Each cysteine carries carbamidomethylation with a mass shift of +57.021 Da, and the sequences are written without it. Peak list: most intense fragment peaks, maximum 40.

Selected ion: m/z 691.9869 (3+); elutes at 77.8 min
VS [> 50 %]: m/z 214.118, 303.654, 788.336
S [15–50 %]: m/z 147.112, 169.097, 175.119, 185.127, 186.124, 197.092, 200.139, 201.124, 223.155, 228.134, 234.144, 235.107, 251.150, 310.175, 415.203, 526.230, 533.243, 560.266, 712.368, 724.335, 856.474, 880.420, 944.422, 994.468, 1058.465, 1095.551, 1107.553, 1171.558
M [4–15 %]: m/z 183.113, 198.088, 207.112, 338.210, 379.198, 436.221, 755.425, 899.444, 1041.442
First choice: GAEDDLNTVAAGTM[+15.9949]TGMLYK (60%)
Fragment assignments:
147.11	y(1)
310.18	y(2)
712.37	y(6)
1095.55	y(11)-CH4SO

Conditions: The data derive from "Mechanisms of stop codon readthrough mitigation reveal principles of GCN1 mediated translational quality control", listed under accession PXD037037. Organisms in this study: Caenorhabditis elegans and Homo sapiens. The sample was digested using trypsin. The measurements used Q Exactive HF as the mass spectrometer and HCD for fragmentation.